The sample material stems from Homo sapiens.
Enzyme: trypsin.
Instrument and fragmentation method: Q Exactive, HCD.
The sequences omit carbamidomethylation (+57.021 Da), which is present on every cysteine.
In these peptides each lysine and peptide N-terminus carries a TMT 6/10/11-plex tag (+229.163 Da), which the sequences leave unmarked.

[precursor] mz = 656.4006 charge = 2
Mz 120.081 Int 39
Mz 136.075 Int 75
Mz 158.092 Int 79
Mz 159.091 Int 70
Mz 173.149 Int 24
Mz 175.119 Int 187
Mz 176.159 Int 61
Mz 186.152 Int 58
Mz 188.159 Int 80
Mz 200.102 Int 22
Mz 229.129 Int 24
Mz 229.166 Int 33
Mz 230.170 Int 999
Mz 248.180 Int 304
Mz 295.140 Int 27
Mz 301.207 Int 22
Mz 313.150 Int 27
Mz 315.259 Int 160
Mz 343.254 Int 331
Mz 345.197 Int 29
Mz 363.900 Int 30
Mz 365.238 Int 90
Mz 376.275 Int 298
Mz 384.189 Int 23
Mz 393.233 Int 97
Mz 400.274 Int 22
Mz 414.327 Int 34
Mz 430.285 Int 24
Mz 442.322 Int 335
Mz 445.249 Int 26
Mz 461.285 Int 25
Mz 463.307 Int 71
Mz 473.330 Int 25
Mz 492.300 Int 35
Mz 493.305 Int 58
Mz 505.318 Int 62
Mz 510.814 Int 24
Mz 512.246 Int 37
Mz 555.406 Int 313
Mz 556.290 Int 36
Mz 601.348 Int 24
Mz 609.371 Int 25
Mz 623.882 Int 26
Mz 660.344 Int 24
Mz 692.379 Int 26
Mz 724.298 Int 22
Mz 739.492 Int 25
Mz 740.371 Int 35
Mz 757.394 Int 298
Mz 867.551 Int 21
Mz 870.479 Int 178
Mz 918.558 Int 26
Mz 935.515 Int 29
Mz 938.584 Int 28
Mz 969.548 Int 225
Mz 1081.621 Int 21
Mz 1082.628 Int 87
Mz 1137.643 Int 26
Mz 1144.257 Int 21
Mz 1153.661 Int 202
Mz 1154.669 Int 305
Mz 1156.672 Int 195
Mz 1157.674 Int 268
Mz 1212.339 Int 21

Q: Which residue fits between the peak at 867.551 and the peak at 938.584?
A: The residue mass of alanine (A) is 71.037, which matches the gap of 71.033.

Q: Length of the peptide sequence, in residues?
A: The peptide is 10 residues long.

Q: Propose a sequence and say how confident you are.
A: {"LVLPSQAQAR": "99%"}

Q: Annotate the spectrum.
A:
intact tag 230.170
b2 442.322
b1 343.254
b3 555.406
y7 757.394
y9 969.548
y1 175.119
y8 870.479
a1 315.259
y1-NH3 158.092
int PSQAQ 512.246
y7-NH3 740.371
a2 414.327
b7 938.584
int PSQ-H2O 295.140
int PSQ 313.150
y4 445.249
b5 739.492
y6 660.344
y2-NH3 229.129
int PSQA 384.189
b6 867.551

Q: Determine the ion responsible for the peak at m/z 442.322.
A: m/z: 442.322 | Ion: b2 | Description: the first 2 residues (LV), charge 1+

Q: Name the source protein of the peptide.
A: E1A-binding protein p400 (EP400, Q96L91), residues 1588 to 1597.